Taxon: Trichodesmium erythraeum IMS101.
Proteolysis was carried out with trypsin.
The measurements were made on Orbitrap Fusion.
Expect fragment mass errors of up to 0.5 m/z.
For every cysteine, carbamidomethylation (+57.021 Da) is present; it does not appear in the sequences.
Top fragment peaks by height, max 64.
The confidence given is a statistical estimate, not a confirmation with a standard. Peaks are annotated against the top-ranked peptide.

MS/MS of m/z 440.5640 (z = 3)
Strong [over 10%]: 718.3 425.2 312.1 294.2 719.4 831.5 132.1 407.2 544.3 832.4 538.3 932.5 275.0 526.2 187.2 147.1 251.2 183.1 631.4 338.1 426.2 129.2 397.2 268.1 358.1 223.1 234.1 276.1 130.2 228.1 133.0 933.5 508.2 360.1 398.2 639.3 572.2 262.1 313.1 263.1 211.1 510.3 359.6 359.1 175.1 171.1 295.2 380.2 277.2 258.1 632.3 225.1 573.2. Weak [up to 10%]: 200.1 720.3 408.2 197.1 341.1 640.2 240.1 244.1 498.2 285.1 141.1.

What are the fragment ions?
- y_6+, 718.3
- y_2+, 294.2
- y_6+ iso1, 719.4
- y_7+, 831.5
- y_3+, 407.2
- y_4+, 544.3
- y_7+ iso1, 832.4
- y_8+, 932.5
- y_1+, 147.1
- y_5+, 631.4
- b_2+, 228.1
- y_8+ iso1, 933.5
- b_2-NH3+ or y_5+++, 211.1
- y_6++, 359.6
- y_5+ iso1, 632.3
- a_2+, 200.1
- y_3+ iso1, 408.2

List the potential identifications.
1) INCTISSHIFK 0.99

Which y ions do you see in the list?
y1, y2, y3, y4, y5, y6, y7 and y8.

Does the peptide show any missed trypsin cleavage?
Missed cleavages: none.

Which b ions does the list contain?
b2.